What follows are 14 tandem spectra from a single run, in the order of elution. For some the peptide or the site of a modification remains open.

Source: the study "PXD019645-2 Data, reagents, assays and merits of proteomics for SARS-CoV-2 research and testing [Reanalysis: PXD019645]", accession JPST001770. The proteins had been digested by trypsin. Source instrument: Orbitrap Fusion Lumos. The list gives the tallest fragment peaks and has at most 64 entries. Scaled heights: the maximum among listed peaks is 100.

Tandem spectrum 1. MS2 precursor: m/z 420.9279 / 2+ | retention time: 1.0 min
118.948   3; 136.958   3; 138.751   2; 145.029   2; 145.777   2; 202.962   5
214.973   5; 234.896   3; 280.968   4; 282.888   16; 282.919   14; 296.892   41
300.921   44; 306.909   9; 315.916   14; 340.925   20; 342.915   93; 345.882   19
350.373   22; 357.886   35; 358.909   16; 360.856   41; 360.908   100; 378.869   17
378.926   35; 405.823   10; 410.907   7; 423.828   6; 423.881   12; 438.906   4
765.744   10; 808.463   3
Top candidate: unassigned

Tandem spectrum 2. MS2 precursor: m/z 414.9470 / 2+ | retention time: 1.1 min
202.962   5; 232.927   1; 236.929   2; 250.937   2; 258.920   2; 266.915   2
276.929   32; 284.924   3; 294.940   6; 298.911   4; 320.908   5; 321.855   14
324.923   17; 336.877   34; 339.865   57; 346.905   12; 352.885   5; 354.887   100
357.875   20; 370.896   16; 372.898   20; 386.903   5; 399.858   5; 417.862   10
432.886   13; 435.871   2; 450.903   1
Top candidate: unknown

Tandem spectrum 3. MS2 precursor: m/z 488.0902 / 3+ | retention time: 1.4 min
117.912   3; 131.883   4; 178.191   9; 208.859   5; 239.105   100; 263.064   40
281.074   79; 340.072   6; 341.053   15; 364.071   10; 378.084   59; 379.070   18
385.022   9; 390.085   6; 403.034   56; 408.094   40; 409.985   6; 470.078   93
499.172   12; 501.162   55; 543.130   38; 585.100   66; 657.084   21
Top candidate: no peptide assigned

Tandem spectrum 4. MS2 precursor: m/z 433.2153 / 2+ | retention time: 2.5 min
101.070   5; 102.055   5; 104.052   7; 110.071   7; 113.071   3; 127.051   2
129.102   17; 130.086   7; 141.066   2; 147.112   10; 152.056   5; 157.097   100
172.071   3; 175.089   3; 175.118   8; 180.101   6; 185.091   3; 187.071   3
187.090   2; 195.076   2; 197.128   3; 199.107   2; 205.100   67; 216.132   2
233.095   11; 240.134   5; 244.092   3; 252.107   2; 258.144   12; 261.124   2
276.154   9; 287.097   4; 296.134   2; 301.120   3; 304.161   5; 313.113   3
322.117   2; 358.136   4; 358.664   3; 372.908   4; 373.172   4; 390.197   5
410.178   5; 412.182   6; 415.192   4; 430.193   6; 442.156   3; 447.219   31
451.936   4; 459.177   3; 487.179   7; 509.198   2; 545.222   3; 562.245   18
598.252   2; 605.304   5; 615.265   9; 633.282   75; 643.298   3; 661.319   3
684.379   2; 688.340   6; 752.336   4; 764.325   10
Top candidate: no reliable match
Part of the spectrum fits: TMADGNEK [z=2] - 147.112 y1 | 233.095 b2 | 276.154 y2 | 390.197 y3 | 447.219 y4 | 562.245 y5 | 633.282 y6 | 764.325 y7

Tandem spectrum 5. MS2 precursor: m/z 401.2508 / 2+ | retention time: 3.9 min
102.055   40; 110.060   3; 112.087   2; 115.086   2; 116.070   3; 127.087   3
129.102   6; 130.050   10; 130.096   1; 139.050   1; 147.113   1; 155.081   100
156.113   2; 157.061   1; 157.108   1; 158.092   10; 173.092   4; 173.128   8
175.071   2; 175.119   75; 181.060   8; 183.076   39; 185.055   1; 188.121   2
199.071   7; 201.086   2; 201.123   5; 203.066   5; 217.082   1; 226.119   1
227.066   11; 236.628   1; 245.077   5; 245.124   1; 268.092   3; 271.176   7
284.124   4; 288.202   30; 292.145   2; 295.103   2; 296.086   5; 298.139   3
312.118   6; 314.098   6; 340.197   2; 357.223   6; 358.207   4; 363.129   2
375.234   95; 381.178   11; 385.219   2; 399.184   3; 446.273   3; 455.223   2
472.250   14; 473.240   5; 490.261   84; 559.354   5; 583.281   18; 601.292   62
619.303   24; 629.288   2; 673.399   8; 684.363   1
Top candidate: KNLALSR - 0.80
Annotation: 375.234 y3 | 175.119 y1 | 158.092 y1-NH3 | 673.399 y6 | 271.176 y5-H2O 2+ | 357.223 y3-H2O | 559.354 y5 | 358.207 y3-NH3 | 446.273 y4 | 112.087 R-NH3 immonium | 157.108 y1-H2O | 226.119 b2-NH3 | 245.124 y2-NH3

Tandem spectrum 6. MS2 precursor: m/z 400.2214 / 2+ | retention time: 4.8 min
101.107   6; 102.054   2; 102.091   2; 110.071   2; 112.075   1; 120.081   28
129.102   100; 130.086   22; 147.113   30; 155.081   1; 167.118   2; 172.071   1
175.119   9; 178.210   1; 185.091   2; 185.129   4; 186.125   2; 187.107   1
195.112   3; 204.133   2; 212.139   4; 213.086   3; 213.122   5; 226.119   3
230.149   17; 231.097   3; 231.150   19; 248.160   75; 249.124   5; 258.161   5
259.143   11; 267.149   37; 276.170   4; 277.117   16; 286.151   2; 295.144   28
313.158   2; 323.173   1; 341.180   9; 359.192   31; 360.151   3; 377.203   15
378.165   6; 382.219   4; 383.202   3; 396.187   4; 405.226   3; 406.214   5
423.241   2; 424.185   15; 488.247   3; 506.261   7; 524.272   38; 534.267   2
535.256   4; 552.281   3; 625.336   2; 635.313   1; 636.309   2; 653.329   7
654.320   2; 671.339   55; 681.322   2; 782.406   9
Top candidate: unknown

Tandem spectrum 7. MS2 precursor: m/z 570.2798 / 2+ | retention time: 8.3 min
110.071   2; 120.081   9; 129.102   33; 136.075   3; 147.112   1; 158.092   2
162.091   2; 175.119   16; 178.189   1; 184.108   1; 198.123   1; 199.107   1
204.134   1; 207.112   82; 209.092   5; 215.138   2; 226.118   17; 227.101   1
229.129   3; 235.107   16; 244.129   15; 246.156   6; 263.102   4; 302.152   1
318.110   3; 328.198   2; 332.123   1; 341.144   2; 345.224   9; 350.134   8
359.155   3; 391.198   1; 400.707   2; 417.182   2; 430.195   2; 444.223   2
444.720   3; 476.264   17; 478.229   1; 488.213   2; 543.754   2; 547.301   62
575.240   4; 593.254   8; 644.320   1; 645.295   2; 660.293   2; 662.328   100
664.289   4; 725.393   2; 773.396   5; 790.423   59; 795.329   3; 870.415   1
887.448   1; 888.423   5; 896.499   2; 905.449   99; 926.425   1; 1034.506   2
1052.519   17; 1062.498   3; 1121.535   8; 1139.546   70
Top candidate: no confident match

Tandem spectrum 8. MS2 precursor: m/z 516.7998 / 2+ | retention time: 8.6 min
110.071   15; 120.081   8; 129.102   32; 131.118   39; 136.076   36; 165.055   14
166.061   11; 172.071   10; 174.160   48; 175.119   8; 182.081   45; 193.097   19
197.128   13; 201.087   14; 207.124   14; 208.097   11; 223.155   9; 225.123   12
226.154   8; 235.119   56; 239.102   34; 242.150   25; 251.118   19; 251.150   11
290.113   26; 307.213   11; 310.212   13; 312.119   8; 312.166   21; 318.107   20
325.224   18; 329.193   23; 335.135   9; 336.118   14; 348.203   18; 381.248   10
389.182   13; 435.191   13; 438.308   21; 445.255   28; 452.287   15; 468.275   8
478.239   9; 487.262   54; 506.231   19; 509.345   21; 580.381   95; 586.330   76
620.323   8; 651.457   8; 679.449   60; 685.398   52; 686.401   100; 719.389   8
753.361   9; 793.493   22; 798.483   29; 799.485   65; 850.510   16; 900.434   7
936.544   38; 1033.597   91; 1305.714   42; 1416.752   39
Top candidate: unidentified

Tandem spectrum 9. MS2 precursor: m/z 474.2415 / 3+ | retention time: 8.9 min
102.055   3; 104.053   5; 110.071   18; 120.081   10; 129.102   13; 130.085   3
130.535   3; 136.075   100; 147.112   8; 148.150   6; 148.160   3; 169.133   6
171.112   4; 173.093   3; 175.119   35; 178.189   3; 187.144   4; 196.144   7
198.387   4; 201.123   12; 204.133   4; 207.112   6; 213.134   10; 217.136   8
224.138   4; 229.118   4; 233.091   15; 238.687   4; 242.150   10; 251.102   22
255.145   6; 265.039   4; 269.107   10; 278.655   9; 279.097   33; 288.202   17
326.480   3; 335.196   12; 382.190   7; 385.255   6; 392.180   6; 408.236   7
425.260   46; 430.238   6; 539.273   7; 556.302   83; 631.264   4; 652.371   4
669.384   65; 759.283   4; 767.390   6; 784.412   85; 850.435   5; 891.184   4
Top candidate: no reliable match

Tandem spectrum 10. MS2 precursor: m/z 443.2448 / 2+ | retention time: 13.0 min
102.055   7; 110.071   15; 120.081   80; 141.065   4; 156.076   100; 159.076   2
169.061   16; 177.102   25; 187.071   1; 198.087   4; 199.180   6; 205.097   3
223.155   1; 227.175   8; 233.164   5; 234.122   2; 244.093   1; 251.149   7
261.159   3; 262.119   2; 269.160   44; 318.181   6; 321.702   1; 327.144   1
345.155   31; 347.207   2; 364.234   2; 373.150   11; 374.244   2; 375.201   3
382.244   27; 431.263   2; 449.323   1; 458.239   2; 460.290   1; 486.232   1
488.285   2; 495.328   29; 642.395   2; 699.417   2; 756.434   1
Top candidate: unknown

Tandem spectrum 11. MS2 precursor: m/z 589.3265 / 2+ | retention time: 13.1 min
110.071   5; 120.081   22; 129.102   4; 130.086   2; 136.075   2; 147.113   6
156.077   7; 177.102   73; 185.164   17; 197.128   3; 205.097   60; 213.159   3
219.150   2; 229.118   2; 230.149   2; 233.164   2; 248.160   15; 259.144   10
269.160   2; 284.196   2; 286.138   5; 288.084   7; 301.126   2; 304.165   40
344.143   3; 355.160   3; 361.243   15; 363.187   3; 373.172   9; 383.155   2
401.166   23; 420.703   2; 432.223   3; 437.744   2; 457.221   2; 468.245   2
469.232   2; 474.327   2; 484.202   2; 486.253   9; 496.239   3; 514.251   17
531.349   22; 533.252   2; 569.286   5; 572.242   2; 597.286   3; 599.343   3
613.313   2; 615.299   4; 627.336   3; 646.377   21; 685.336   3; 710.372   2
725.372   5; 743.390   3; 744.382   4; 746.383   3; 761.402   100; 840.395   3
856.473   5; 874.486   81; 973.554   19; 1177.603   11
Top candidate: not identified

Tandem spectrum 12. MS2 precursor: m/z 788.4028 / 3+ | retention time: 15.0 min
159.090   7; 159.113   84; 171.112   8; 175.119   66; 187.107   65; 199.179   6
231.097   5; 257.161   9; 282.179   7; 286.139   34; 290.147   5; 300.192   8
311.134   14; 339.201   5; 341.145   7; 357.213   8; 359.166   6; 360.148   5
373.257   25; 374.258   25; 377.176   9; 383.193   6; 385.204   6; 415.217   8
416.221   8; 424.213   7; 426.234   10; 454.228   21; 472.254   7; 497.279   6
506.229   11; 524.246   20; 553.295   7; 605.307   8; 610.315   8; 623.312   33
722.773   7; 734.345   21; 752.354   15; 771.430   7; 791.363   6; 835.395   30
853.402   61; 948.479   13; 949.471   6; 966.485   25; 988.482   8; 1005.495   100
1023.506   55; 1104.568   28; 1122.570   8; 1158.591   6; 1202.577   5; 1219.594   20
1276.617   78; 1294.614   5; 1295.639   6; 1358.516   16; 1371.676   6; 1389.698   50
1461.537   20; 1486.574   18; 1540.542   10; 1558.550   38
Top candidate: no peptide assigned

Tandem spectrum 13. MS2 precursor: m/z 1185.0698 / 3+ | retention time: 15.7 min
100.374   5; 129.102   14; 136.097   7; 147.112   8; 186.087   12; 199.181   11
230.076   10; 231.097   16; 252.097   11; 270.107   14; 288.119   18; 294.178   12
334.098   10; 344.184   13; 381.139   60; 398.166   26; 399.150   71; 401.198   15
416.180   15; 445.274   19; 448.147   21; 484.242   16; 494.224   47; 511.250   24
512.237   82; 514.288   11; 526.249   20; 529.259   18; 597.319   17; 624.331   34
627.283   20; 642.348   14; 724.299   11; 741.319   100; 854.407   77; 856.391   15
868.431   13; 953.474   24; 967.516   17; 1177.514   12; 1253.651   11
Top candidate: unknown

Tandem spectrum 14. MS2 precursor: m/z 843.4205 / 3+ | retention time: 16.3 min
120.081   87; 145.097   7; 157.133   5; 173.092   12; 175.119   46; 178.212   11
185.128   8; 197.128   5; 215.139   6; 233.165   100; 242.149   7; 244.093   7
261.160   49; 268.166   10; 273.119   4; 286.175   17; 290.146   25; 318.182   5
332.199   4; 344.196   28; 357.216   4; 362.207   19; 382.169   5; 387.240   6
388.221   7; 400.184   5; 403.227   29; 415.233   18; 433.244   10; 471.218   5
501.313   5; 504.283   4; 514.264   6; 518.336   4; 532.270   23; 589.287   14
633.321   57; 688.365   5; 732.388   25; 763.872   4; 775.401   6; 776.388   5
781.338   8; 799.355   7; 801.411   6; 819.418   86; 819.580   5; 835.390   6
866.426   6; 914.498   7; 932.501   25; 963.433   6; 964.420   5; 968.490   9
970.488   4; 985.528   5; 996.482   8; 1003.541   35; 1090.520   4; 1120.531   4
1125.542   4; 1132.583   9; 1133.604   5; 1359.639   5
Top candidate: no confident match